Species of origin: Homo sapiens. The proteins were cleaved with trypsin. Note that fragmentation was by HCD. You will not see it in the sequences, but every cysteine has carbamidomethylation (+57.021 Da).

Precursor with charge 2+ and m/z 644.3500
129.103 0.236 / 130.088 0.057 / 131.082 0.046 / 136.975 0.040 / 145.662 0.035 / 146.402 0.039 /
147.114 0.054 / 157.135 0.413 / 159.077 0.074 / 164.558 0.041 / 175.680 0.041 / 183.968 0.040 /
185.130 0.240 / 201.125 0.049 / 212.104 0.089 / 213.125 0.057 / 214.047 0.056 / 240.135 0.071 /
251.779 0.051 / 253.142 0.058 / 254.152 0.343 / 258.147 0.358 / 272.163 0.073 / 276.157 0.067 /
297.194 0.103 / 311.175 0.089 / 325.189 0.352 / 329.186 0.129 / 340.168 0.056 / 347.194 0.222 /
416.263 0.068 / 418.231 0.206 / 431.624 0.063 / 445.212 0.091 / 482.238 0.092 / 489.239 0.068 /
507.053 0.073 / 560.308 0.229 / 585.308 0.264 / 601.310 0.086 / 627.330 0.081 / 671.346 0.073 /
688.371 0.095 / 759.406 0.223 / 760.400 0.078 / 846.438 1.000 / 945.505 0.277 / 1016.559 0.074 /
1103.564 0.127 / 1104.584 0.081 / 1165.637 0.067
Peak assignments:
129.103	y1-H2O+
130.088	y1-NH3+
131.082	int(SA-CO)
147.114	y1+
157.135	a2+
159.077	int(SA)
185.130	b2+
201.125	int(LS)
254.152	b3-H2O+
258.147	y2-H2O+
272.163	b3+
276.157	y2+
325.189	b4-H2O+
329.186	y3-H2O+
347.194	y3+
418.231	y4+
560.308	y6+
671.346	y7-NH3+
688.371	y7+
759.406	y8+
846.438	y9+
945.505	y10+
Matches:
1. ALSAVSAQAAAAQ[+0.9840]K	very strong, 99%
PTMs: deamidation on Q13
Chemical formula: C54H94N16O20
Monoisotopic mass: 1286.6830 Da
Mass error: +1.9 ppm
Share of listed intensity explained: 69%
Bond coverage: 11 of 13
Protein's organism: Homo sapiens
Stretches of unproven order: A1-L2